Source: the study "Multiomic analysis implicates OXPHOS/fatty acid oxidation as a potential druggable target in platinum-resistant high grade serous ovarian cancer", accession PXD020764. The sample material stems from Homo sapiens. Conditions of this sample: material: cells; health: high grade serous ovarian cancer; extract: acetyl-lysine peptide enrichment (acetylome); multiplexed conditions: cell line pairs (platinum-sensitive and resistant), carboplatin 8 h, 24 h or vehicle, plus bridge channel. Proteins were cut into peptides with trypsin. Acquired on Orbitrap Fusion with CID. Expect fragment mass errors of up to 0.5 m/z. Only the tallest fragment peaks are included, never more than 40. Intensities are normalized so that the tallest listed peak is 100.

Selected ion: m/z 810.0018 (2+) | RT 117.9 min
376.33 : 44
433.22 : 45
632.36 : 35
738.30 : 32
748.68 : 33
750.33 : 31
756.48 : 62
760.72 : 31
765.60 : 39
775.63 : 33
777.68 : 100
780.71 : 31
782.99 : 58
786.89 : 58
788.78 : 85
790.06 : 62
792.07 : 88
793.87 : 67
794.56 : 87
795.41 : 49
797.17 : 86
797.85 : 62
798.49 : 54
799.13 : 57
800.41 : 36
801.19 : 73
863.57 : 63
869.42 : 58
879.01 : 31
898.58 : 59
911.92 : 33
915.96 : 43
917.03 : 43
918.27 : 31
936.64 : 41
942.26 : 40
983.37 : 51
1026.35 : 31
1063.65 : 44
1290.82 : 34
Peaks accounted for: y_1+ +K(tmt) = 376.33, y_2+ +G = 433.22, y_5+ +LFK(ac) = 863.57, y_7+ +AE = 1063.65, y_9+ +NL = 1290.82, b_5+ = 756.48, precursor-H2O++ = 801.19
Best hit: (tmt)-VNLAELFK(ac)GK(tmt) (prob. 0.99)
PTMs: a TMT 6/10/11-plex tag on the N-terminus, acetylation on K8 and a TMT 6/10/11-plex tag on K10 | Molecular formula: C70[13C]8H129N15[15N]2O19 | Matched intensity: 18% | Bond coverage: 5 of 9 | Species: Homo sapiens | Precursor neutral mass: 1617.989 Da